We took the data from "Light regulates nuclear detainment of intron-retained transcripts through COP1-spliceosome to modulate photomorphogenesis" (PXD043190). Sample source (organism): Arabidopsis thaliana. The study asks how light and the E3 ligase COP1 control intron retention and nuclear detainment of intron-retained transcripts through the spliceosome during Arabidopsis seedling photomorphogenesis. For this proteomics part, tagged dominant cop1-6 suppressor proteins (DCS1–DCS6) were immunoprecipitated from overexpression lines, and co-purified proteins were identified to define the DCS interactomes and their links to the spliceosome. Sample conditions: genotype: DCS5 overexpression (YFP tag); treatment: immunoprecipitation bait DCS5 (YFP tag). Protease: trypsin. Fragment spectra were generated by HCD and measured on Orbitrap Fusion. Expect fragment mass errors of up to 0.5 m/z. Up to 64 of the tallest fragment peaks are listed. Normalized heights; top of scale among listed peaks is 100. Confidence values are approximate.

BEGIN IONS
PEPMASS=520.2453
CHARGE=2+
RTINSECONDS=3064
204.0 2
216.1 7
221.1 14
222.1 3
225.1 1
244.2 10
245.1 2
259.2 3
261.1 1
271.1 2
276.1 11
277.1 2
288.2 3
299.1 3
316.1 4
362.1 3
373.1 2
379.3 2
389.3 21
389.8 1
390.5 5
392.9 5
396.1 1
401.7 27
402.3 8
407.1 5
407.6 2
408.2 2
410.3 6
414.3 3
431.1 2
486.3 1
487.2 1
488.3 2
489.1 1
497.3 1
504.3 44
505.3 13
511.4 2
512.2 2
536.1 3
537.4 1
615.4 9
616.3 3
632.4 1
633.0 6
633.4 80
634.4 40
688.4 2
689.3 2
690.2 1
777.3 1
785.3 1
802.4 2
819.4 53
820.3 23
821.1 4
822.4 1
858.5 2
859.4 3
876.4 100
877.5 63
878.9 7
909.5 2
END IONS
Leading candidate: YGWEDITR
Certainty: 0.99
Modifications: none | Calculated monoisotopic mass: 1038.4771 Da | Matched intensity: 81% | Observed mass: 1038.476 Da | Order not shown by the fragments: T7-R8
Peak labels: [(221.1, "b2"), (259.2, "y2-NH3"), (276.1, "y2"), (389.3, "y3"), (401.7, "y6-H2O^2 or y6-NH3^2"), (407.1, "b3"), (410.3, "y6^2"), (504.3, "y4"), (505.3, "y4 13C"), (511.4, "p-H2O^2"), (536.1, "b4"), (615.4, "y5-H2O"), (633.4, "y5"), (634.4, "y5 13C"), (819.4, "y6"), (820.3, "y6 13C"), (858.5, "y7-H2O"), (859.4, "y7-NH3"), (876.4, "y7"), (877.5, "y7 13C")]